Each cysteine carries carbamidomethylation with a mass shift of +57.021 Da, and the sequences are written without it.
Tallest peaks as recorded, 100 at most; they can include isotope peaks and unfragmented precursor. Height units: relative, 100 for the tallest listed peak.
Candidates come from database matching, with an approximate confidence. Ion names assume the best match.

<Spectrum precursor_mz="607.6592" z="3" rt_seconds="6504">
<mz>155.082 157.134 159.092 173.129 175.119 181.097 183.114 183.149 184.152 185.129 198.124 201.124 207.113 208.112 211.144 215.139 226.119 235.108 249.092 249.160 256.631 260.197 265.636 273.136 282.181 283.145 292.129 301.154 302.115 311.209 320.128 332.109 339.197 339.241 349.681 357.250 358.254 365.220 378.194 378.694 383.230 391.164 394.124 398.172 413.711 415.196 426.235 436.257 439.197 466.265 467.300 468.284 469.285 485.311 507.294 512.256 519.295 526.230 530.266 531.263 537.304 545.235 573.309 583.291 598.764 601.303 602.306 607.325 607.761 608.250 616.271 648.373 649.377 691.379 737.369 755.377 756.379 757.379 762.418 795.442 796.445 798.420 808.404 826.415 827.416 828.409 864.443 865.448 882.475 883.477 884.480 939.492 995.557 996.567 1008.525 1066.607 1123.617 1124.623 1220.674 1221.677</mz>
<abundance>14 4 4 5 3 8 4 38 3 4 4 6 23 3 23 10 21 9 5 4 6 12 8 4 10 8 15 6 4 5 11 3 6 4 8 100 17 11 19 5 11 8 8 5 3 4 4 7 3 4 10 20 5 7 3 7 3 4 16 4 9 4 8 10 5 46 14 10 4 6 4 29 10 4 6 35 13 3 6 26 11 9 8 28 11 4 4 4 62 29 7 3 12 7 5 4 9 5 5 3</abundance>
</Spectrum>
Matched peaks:
- 260.197: y(2)
- 357.250: y(3)
- 485.311: y(4)
- 648.373: y(5)
- 795.442: y(6)
- 882.475: y(7)
- 995.557: y(8)
- 1123.617: y(10)
- 1220.674: y(11)
- 211.144: b(2)
- 282.181: b(3)
- 383.230: b(4)
- 530.266: b(5)
- 601.303: b(6)
- 755.377: b(8)
- 826.415: b(9)
- 939.492: b(10)
- 339.241: y(3)-H2O
- 467.300: y(4)-H2O
- 468.284: y(4)-NH3
- 365.220: b(4)-H2O
- 466.265: b(5)-CH4SO
- 512.256: b(5)-H2O
- 537.304: b(6)-CH4SO
- 583.291: b(6)-H2O
- 691.379: b(8)-CH4SO
- 737.369: b(8)-H2O
- 762.418: b(9)-CH4SO
- 808.404: b(9)-H2O
- 1008.525: b(11)-H2O
- 183.149: a(2)
- 573.309: a(6)
- 798.420: a(9)
- 155.082: internal PG
- 157.134: internal IA-CO
- 173.129: internal LS-CO
- 183.114: internal LS-H2O
- 185.129: internal IA
- 198.124: internal QP-CO
- 201.124: internal LS
- 207.113: internal SF-CO
- 226.119: internal QP
- 235.108: internal SF
- 249.092: internal TM(+15.99)
- 292.129: internal YQ
- 302.115: internal ATM(+15.99)-H2O
- 320.128: internal ATM(+15.99)
- 391.164: internal ATM(+15.99)A
- 398.172: internal SFY
- 426.235: internal PGALS
- 439.197: internal FYQ
- 526.230: internal SFYQ
- 184.152: a(2) iso1
- 358.254: y(3) iso1
- 469.285: y(4)-NH3 iso1
- 602.306: b(6) iso1
- 649.377: y(5) iso1
- 756.379: b(8) iso1
- 757.379: b(8) iso2
- 796.445: y(6) iso1
- 827.416: b(9) iso1
- 883.477: y(7) iso1
- 884.480: y(7) iso2
- 996.567: y(8) iso1
- 1124.623: y(10) iso1
- 1221.677: y(11) iso1
Likeliest peptide: PIATM(+15.99)APGALSFYQPLK 99%
Mods: oxidation on M5
Neutral mass: 1819.956 Da
Specificity: one end was not made by the enzyme

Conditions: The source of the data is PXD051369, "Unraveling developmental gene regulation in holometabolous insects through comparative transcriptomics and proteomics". Sample origin: Bombyx mori. The sample: material: whole animal; time: egg, freshly laid (white); stage: egg. The protease used was trypsin. Instrument: Orbitrap Exploris 480 (fragmentation by HCD).